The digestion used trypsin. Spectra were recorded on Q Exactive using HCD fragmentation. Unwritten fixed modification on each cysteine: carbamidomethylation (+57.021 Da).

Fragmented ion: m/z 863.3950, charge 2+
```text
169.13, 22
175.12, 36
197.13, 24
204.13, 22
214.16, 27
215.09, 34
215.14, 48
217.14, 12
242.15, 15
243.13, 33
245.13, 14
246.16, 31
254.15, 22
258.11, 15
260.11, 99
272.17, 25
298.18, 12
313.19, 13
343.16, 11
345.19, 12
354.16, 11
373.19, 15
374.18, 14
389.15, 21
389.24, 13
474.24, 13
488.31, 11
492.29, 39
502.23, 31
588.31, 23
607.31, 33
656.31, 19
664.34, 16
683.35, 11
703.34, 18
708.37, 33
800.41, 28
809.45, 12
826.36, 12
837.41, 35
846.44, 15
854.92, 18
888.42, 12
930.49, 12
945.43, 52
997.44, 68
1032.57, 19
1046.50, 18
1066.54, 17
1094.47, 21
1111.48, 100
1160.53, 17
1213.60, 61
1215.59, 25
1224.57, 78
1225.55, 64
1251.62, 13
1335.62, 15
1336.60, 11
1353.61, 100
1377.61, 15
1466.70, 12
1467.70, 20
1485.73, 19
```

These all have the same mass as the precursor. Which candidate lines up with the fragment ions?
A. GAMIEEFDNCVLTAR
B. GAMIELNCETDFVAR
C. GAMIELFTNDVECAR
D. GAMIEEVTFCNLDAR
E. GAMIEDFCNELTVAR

Candidate B. Matches (b and y ions) = 8 for A, 13 for B, 9 for C, 9 for D and 8 for E.

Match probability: 0.90
Fragment ions: y1 at 175.12, int. IE-CO at 215.14, int. MI-CO at 217.14, int. IE at 243.13, int. MI at 245.13, y2 at 246.16, b3 at 260.11, a4 at 345.19, b4 at 373.19, int. MIE at 374.18, a5 at 474.24, y4 at 492.29, b5 at 502.23, y6 at 708.37, y7 at 837.41, y8 at 997.44, y9 at 1111.48, y10 at 1224.57, y11 at 1353.61, y12 at 1466.70, y12 13C at 1467.70